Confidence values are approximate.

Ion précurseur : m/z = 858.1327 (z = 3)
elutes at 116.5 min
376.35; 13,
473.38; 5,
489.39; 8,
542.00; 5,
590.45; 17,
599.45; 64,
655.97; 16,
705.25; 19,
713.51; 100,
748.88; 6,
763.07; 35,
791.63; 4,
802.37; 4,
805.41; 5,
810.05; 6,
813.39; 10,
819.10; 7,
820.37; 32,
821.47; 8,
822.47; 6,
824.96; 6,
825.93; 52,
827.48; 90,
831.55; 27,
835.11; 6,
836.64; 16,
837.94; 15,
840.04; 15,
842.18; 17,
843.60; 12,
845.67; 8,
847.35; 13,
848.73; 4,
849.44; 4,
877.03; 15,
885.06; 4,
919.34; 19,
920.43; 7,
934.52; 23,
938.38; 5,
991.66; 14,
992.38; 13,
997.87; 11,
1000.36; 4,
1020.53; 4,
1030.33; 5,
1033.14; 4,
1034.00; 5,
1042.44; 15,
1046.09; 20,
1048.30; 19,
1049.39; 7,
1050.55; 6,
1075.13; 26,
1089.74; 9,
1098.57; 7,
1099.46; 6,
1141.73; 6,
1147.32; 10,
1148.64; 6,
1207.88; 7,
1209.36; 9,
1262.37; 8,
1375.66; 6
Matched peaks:
- 376.35: y1+
- 489.39: y2+
- 705.25: y4+
- 820.37: y5+
- 1048.30: y7+
- 1147.32: y8+
- 1262.37: y9+
- 1375.66: y10+
- 599.45: b6++
- 655.97: b7++
- 713.51: b8++
- 763.07: b9++
- 877.03: b11++
- 934.52: b12++
- 991.66: b13++
- 1042.44: b14++
- 802.37: y5-H2O+
- 1030.33: y7-H2O+
- 590.45: y3+ or b6-H2O++
- 827.48: y12++ or b10++
- 919.34: y6+ or b4+
- 821.47: y5+ isotope
- 1049.39: y7+ isotope
Proposed peptide: (tmt)-K(tmt)TAC(cam)YDIDVEVDDTLK(tmt)
Estimated confidence: high
Modifications: a TMT 6/10/11-plex tag on the N-terminus, a TMT 6/10/11-plex tag on K1, carbamidomethylation on C4 and a TMT 6/10/11-plex tag on K16
Mass error: +2.0 ppm
Bond coverage: 9 of 15
Taxon: Homo sapiens
Order taken from the database: K1-D6, E10-V11

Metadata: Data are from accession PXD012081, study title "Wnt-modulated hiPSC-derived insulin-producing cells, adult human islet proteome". The analysed material came from Homo sapiens. Recorded for this sample: run type: fraction series; material: hiPSC-derived pancreatic endocrine cells and adult pancreatic islets (mixed in TMT pool); extract: basic pH reversed-phase peptide fraction. The protease used was trypsin. Spectra from Orbitrap Fusion, fragmentation method CID. Fragment masses are of low resolution, good to about 0.5 m/z.